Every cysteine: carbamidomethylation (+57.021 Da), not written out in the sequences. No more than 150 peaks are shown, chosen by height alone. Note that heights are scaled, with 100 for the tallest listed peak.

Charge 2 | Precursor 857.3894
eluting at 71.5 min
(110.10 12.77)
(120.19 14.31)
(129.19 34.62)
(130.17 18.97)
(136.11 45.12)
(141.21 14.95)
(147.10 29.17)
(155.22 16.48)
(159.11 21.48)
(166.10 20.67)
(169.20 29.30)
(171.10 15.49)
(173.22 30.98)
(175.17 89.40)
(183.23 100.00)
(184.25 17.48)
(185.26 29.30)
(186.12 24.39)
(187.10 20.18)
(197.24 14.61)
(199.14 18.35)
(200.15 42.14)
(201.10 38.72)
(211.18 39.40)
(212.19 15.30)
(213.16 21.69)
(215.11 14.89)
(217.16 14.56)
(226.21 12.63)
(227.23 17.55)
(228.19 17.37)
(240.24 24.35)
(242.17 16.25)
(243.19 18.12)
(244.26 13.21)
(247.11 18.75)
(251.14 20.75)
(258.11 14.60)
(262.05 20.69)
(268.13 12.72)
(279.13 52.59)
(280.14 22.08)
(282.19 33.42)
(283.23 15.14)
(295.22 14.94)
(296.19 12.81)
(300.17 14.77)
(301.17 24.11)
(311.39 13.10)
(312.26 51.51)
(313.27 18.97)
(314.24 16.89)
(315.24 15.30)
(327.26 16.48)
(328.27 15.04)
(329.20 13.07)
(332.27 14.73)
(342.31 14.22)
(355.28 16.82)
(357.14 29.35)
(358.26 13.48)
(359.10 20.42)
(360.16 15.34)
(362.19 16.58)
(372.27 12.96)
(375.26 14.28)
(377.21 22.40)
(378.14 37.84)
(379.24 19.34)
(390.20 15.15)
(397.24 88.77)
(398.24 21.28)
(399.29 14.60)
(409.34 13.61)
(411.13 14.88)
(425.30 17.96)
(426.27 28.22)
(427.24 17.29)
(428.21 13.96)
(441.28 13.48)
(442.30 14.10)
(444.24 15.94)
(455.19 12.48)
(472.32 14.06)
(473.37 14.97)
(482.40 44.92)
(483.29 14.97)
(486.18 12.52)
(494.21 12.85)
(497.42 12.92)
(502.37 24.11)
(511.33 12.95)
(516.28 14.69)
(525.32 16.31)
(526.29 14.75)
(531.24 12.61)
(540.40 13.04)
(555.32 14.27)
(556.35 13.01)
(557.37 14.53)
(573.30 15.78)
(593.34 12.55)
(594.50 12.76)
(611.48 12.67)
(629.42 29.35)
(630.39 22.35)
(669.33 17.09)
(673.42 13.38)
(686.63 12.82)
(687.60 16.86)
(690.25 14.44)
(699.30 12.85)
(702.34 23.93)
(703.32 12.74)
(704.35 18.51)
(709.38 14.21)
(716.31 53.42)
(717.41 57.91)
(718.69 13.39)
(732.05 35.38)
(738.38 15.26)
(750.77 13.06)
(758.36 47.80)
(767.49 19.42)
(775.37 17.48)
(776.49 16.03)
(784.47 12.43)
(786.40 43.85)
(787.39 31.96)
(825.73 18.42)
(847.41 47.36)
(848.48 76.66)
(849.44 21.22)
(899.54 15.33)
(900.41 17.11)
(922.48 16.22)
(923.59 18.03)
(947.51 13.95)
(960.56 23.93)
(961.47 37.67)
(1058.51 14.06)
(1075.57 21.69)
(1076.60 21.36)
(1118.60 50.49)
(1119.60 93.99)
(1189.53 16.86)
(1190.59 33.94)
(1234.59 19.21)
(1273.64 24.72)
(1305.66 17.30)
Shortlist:
  YDVM(ox)NDLMSFGIHR [99%]
Modified residues: oxidation on M4
Formula: C74H112N20O23S2
Theoretical neutral mass: 1712.7651 Da
Mass error: -0.5 ppm
Intensity explained: 19%
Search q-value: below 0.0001
Peak assignments: 175.17 y1 +R, 312.26 y2 +H, 425.30 y3 +I, 482.40 y4 +G, 629.42 y5 +F, 716.31 y6 +S, 847.41 y7 +M, 960.56 y8 +L, 1075.57 y9 +D, 1189.53 y10 +N, 279.13 b2 +YD, 378.14 b3 +V, 525.32 b4 +M(ox), 251.14 a2, 848.48 parent-H2O²⁺, 110.10 imm H, 120.19 imm F, 483.29 y4 M+1

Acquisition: Conditions of this sample: organism: Salmonella enterica serovar Typhimurium; material: cells; medium: M9CA medium with glucose. Protein digestion was performed with trypsin. Instrument: Orbitrap Fusion Lumos. Fragment tolerance: 0.5 m/z.